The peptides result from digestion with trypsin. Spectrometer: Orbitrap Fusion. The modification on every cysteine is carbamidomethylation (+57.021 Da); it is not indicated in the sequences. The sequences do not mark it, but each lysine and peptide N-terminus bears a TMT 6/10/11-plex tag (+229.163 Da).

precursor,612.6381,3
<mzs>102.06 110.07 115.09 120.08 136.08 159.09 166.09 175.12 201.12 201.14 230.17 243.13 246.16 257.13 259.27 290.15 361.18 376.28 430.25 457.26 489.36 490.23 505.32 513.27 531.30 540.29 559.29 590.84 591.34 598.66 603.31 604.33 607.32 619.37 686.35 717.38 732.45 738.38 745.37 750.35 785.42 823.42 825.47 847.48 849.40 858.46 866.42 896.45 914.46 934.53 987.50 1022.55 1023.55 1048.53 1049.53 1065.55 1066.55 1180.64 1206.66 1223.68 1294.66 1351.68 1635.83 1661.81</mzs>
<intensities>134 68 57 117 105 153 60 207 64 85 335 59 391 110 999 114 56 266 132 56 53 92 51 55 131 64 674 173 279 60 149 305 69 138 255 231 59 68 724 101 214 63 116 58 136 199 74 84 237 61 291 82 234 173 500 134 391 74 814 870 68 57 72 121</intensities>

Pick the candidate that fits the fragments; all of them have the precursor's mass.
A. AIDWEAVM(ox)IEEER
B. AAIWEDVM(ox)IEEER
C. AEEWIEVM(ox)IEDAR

C, peptide AEEWIEVM(ox)IEDAR. The matched b and y ions number 2 for A, 2 for B and 12 for C.

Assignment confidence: 99%
Labelled peaks: 102.06 is imm E, 159.09 is imm W, 175.12 is y1, 230.17 is tag ion, 246.16 is y2, 361.18 is y3, 430.25 is b2, 490.23 is y4, 531.30 is a3, 559.29 is b3, 603.31 is y5, 686.35 is y6-CH4SO, 717.38 is a4, 745.37 is b4, 750.35 is y6, 785.42 is y7-CH4SO, 858.46 is b5, 914.46 is y8-CH4SO, 987.50 is b6, 1661.81 is b12